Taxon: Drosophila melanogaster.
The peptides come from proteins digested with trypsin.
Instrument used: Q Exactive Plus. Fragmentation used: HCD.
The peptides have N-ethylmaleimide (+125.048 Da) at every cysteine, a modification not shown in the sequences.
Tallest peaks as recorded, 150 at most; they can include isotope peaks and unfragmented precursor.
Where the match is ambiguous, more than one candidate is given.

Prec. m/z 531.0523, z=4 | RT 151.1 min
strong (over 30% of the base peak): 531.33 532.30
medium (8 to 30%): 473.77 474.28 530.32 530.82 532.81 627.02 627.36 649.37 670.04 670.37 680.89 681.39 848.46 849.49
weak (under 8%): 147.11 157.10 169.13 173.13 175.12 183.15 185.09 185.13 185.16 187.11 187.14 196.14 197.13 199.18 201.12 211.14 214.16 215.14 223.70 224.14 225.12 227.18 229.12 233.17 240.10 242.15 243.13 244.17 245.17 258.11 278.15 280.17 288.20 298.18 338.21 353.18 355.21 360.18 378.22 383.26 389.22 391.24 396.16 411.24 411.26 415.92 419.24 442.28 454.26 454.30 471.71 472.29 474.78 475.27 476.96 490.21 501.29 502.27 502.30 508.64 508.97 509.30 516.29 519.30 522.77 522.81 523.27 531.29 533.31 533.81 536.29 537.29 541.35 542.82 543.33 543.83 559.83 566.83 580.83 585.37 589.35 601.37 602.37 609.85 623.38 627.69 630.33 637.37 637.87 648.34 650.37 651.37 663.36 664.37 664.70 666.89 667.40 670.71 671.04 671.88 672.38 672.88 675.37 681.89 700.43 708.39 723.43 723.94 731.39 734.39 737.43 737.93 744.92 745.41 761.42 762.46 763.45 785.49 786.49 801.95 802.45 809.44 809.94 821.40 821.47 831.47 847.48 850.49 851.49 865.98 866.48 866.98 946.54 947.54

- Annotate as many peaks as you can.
  147.11 is y1 +K, 278.15 is y2 +M, 391.24 is y3 +L, 519.30 is y4 +Q, 648.34 is y5 +E, 761.42 is y6 +L, 848.46 is y7 +S, 627.02 is y16^3, 670.04 is y17^3 +E, 243.13 is b2 +LE, 355.21 is b9^3, 580.83 is b10^2 +P, 637.37 is b11^2 +L, 680.89 is b12^2 +S, 454.26 is b12^3, 737.43 is b13^2 +L, 801.95 is b14^2 +E, 865.98 is b15^2 +Q, 501.29 is y4-H2O, 502.27 is y4-NH3, 630.33 is y5-H2O, 225.12 is b2-H2O, 671.88 is b12-H2O^2, 215.14 is a2, 280.17 is PLS-H2O internal, 298.18 is PLS internal, 411.26 is PLSL internal, 627.36 is y16^3 isotope, 627.69 is y16^3 2nd isotope, 637.87 is b11^2 isotope, 670.37 is y17^3 isotope, 670.71 is y17^3 2nd isotope, 671.04 is y17^3 3rd isotope, 672.38 is b12-H2O^2 isotope, 672.88 is b12-H2O^2 2nd isotope, 681.39 is b12^2 isotope, 681.89 is b12^2 2nd isotope, 737.93 is b13^2 isotope, 802.45 is b14^2 isotope, 866.48 is b15^2 isotope, 866.98 is b15^2 2nd isotope

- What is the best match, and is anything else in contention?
  LETRPVRPNPLSLEQLMK
ID confidence: secure
Could also be: none